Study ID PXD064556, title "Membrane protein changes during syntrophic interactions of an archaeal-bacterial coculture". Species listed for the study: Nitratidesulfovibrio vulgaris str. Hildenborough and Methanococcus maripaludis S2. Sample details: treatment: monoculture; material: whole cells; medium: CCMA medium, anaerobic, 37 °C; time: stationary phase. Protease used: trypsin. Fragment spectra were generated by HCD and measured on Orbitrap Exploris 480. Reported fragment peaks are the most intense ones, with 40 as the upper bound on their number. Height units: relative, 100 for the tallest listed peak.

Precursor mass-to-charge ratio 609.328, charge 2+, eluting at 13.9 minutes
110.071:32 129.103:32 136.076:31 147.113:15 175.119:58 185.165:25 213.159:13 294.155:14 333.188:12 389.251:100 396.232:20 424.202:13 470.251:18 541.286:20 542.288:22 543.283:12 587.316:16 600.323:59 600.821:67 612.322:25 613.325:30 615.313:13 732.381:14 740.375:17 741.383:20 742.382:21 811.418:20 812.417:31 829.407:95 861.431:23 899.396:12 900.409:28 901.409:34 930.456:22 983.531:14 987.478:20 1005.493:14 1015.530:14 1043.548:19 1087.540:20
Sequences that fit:
1. ISREEVDTLR | 0.99
Mods: none | Elemental formula: C50H88N16O19 | Matched intensity: 47% | Backbone bonds with an ion: 6 of 9 | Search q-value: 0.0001 | From protein: Ribonuclease P protein component 2 (rnp2, P60780) | Residues whose order the peaks leave open: I1-R3, V6-D7
Fragment assignments:
  175.119 y1
  389.251 y3
  732.381 y6
  861.431 y7
  615.313 b5
  829.407 b7
  930.456 b8
  1043.548 b9
  1087.540 y9-NH3
  587.316 a5
  600.323 precursor-H2O++
  600.821 precursor-NH3++